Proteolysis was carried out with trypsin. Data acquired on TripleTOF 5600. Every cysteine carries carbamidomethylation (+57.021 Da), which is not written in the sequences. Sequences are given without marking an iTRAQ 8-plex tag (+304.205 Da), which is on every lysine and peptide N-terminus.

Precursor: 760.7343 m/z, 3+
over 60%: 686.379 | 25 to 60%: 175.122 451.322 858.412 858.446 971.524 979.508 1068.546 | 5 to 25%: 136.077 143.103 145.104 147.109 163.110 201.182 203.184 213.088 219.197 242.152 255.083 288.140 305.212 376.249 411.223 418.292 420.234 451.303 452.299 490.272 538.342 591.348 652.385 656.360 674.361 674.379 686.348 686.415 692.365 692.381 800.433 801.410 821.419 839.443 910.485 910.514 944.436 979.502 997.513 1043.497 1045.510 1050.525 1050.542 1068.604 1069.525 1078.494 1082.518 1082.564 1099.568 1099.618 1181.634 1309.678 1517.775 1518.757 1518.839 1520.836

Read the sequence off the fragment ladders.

The precursor at m/z 760.7343, charge 3+, has a neutral mass of 2279.181 Da.

y ions read from the C-terminal end; the starting point is water plus a proton (19.018):
y1 175.122: +156.104 = R
y ion 686.379: +511.257 = residues left unassigned
y ion 801.410: +115.031 = D
y ion 858.446: +57.036 = G
y ion 971.524: +113.078 = L/I
y ion 1099.568: +128.044 = Q
MH+ minus the last y ion: 1180.62 = residues left unassigned

b ions read from the N-terminal end; the starting point is a proton (1.007):
b1 376.249: +375.242 = A with the terminal +304.21
b3 591.348: +215.099 = a gap that could be N + T, or Q + S
b4 692.381: +101.033 = T
b5 839.443: +147.062 = F
b6 910.485: +71.042 = A
b7 997.513: +87.028 = S
b8 1068.546: +71.033 = A
b9 1181.634: +113.088 = L/I
b10 1309.678: +128.044 = Q

Sequence with mass gaps: A[gap 215.099]TFASALQLGD[gap 511.257]R. Leu and Ile weigh the same, so both are written L.

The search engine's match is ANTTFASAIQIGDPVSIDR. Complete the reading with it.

The gap of 215.099 is NT, calculated 215.091.
The gap of 511.257 is PVSID, calculated 511.264.
Total: 2279.206 Da calculated, 2279.181 Da from the precursor.

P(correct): 99%
Annotated peaks:
175.122	y1
305.212	whole tag
376.249	b1
591.348	b3
674.379	b4-H2O
686.379	y6
692.381	b4
801.410	y7
839.443	b5
858.446	y8
910.485	b6
971.524	y9
979.508	b7-H2O
997.513	b7
1050.542	b8-H2O
1068.546	b8
1082.564	y10-NH3
1099.568	y10
1181.634	b9
1309.678	b10